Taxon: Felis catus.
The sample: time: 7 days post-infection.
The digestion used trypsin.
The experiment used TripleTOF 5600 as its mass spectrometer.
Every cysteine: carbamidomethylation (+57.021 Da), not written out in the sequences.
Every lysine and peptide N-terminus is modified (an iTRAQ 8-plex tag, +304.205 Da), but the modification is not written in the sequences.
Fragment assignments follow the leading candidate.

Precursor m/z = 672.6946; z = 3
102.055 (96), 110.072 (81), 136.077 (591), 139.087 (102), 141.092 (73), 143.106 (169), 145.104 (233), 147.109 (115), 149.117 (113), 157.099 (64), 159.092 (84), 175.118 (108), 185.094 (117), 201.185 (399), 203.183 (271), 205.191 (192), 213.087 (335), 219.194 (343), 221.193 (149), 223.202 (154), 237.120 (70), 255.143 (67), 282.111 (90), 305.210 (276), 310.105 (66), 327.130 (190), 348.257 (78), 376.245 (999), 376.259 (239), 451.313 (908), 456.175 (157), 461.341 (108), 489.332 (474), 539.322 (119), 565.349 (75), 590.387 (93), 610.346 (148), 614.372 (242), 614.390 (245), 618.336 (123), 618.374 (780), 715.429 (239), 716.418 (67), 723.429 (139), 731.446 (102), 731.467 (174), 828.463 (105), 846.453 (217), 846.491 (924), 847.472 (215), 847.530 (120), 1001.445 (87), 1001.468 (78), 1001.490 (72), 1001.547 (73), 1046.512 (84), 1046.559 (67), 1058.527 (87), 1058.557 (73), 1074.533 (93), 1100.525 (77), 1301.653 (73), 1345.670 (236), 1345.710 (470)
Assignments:
m/z 451.31: y1
m/z 614.39: y2
m/z 715.43: y3
m/z 376.25: b1
m/z 489.33: b2
m/z 618.37: b3
m/z 731.47: b4
m/z 846.49: b5
m/z 1058.56: b7
m/z 1301.65: b9
m/z 828.46: b5-18
m/z 348.26: a1
m/z 461.34: a2
m/z 590.39: a3
m/z 213.09: internal DP
m/z 327.13: internal PDN
m/z 102.06: E immonium
m/z 136.08: Y immonium
m/z 305.21: intact tag
Top candidate: ALELDPDNETYK (99%)
Modifications: only the fixed ones; Formula: C75[13C]14H142N20[15N]2O30; Mass error: -2.6 ppm; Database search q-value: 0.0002; Measured neutral mass: 2015.062 Da; Order not shown by the fragments: P6-D7, N8-E9